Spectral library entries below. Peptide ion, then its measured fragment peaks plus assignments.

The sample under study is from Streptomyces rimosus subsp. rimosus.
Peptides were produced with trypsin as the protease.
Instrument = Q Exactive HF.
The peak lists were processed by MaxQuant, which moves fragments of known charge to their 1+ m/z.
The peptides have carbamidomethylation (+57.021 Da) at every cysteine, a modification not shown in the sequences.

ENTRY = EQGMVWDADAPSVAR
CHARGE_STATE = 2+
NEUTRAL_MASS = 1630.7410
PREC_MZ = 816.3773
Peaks
(129.103,20)
(136.076,14)
(143.118,10) (int(VA-CO))
(147.113,12)
(159.090,38) (immonium W)
(171.113,36) (int(VA))
(175.119,29) (y1)
(240.098,14) (b2-H2O)
(242.150,49)
(297.120,40) (b3-H2O)
(300.154,11)
(313.187,16)
(315.130,21) (b3)
(316.115,15)
(352.162,44)
(428.159,14) (b4-H2O)
(458.297,12)
(471.271,10)
(529.315,18) (y5)
(560.305,9)
(600.348,60) (y6)
(715.375,16) (y7)
(730.411,16)
(732.365,10)
(786.410,35) (y8)
(845.441,17)
(901.436,41) (y9)
(916.473,29)
(929.486,19)
(989.540,11)
(1006.056,14)
(1015.501,10)
(1045.513,18)
(1087.519,100) (y10)
(1116.549,10)
(1132.548,72)
(1186.589,40) (y11)
(1318.630,29)
(1374.659,19) (y13)
(1914.021,12)
//
Match probability: 99%

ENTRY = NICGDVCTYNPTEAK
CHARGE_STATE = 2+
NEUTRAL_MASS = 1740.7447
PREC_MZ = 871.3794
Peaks
(129.103,5) (y1-H2O)
(133.043,22) (immonium C(cam))
(141.102,5)
(147.113,5) (y1)
(155.118,9)
(183.113,12)
(200.140,100) (a2)
(218.060,8) (int(CG))
(218.150,13) (y2)
(228.135,27) (b2)
(245.162,3)
(328.151,4) (int(PTE))
(329.183,5) (y3-H2O)
(333.087,45) (int(CGD))
(347.194,6) (y3)
(388.166,16) (b3)
(399.189,6) (int(PTEA))
(404.161,10)
(432.156,9) (int(CGDV))
(448.241,3) (y4)
(456.156,5)
(527.286,7) (y5-H2O)
(539.194,5) (int(CTYN))
(545.296,66) (y5)
(560.213,5) (b5)
(592.187,3)
(659.343,26) (y6)
(822.403,17) (y7)
(923.449,26) (y8)
(970.341,4)
(1065.473,3) (y9-H2O)
(1066.457,4) (y9-NH3)
(1083.481,57) (y9)
(1182.550,20) (y10)
(1297.574,10) (y11)
(1336.575,3)
(1354.599,33) (y12)
(1496.630,3) (y13-H2O)
(1497.605,3) (y13-NH3)
(1514.630,40) (y13)
//
Match probability: 99%